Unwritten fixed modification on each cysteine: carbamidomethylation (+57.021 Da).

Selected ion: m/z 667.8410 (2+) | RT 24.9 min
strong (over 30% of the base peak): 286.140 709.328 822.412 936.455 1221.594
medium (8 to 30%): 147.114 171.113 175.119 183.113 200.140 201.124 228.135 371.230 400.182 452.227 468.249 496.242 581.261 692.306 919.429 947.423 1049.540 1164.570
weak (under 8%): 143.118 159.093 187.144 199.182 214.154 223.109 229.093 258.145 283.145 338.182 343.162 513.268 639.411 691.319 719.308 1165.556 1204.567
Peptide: IGDINIQENYR, 0.99
Mods: none
Molecular formula: C57H91N17O20
Calculated monoisotopic mass: 1333.6626 Da
Mass error: +3.6 ppm
Neutral mass: 1333.667 Da
Order taken from the database: Q7-E8
Peak labels: y7 (936.455); y5 (709.328); b3 (286.140); y6 (822.412); y10 (1221.594); internal IN (228.135); y1 (175.119); y8 (1049.540); y9 (1164.570); b5-NH3 (496.242); y3 (452.227); internal IN-CO (200.140); b2 (171.113); internal GDIN (400.182); y5-NH3 (692.306); y7-NH3 (919.429); internal DIN (343.162); y2 (338.182); y5-H2O (691.319); a3 (258.145); y10-NH3 (1204.567); a2 (143.118); b5 (513.268)

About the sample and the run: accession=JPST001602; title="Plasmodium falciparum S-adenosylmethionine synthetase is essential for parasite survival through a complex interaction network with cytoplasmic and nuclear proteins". Sample details: organism: Plasmodium falciparum; strain: NF54; extract: streptavidin pull-down of biotinylated proteins; method: nanoLC-MS/MS Orbitrap Exploris 480 DDA positive mode. Digestion enzyme: trypsin. Tandem mass spectra were obtained by HCD.